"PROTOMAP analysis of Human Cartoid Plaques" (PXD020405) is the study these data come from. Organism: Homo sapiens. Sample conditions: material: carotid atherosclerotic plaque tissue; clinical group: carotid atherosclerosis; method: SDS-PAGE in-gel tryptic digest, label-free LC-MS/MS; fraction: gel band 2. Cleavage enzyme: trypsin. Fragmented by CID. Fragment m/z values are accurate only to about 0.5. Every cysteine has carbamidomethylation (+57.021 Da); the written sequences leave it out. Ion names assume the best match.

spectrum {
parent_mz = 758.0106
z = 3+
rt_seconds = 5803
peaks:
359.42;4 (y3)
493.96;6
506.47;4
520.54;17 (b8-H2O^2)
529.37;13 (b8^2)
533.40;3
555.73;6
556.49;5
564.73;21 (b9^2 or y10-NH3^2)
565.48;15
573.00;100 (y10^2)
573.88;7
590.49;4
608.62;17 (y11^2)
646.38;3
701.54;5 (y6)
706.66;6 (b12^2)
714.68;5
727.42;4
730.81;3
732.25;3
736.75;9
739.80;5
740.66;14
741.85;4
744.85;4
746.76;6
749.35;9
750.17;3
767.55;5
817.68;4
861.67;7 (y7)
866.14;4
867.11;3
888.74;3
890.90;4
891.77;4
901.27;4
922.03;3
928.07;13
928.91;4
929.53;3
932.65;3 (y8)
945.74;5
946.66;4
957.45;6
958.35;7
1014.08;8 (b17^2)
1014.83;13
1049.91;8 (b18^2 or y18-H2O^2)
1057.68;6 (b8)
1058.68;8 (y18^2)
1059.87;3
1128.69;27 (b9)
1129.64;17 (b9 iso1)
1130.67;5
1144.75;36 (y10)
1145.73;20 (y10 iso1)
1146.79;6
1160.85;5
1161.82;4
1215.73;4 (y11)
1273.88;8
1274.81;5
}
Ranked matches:
1. RE[Methyl]CYFDTAAPDACDNILAR - 35%
2. R[Methyl]ECYFDTAAPDACDNILAR - 25%
3. RECYFD[Methyl]TAAPDACDNILAR - 25%
4. anything else - 15%
These differ only in where the modification sits.
Organism: Homo sapiens
Precursor neutral mass: 2271.010 Da